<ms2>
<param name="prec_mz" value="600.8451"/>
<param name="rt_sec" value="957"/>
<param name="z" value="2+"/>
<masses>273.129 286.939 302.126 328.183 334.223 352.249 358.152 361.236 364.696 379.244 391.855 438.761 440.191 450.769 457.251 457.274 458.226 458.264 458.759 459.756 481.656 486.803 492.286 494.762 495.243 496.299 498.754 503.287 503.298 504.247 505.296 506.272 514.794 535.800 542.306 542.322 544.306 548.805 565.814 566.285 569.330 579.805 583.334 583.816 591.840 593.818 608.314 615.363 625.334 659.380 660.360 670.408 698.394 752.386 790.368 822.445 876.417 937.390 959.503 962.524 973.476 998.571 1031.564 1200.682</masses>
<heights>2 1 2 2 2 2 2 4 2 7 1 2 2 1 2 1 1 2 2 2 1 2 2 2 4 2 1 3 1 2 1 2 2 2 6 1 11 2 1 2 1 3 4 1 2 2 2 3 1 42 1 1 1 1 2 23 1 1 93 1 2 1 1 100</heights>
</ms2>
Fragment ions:
y4: 503.298
y6 +GV: 659.380
y7 +Y: 822.445
y8 +H: 959.503
y9^2 +K: 544.306
b3 +LKH: 379.244
b4 +Y: 542.306
b6 +GV: 698.394
b8^2 +TN: 457.251
b3-H2O: 361.236
parent-H2O^2: 591.840
parent: 1200.682
int. HYG: 358.152
Peptide: LKHYGVTNLR
Probability: 0.99
Modifications: none
Molecular formula: C54H89N17O14
Precursor error: -1.5 ppm
Share of listed intensity explained: 77%
Cleavages seen: 6 of 9
Protein match: Uracil phosphoribosyltransferase (upp, B8GYP3)
Position in protein: 147-156
Species: Caulobacter vibrioides
Stretches of unproven order: G5-V6, T7-N8, L9-R10

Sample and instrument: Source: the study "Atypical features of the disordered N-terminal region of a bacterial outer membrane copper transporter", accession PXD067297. Sample: Caulobacter vibrioides NA1000. Recorded for this sample: strain: NA1000; medium: PYE. The peptides come from proteins digested with trypsin. Source instrument: timsTOF Pro.